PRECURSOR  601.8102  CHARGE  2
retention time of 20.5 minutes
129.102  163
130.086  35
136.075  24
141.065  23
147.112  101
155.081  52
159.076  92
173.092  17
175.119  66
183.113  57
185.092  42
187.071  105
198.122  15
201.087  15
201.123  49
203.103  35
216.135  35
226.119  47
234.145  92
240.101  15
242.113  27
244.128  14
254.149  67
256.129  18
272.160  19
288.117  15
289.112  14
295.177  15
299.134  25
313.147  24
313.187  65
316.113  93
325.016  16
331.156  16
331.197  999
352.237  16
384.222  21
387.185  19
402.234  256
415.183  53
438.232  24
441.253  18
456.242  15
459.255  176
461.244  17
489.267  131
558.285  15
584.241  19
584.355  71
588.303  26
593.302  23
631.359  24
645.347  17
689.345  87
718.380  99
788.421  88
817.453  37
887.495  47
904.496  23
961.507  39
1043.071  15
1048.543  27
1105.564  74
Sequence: PGSGSVSGLASQR [high, 90%]
Elemental formula: C48H83N17O19 | Explained intensity: 13% | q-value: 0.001 | Stretches of unproven order: G8-L9, A10-Q12
Fragment ions: 155.081 -> b2, 175.119 -> y1, 242.113 -> b3, 299.134 -> b4, 461.244 -> y4, 593.302 -> parent-NH3²⁺, 631.359 -> y6, 718.380 -> y7, 817.453 -> y8, 904.496 -> y9, 961.507 -> y10, 1048.543 -> y11, 1105.564 -> y12

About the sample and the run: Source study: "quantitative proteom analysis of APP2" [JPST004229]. Species: Arabidopsis thaliana. The study examines how Rubisco large subunit (RbcL) in Arabidopsis is processed at its N-terminus by chloroplast aminopeptidases (MetAP1C, AMPP2) and the acetyltransferase GNAT7. It asks how disrupting this pathway affects Rubisco assembly, stimulation and stability. This dataset is a quantitative proteome analysis related to AMPP2. For digestion, trypsin was used. Spectra were recorded on Orbitrap Exploris 480 using HCD fragmentation.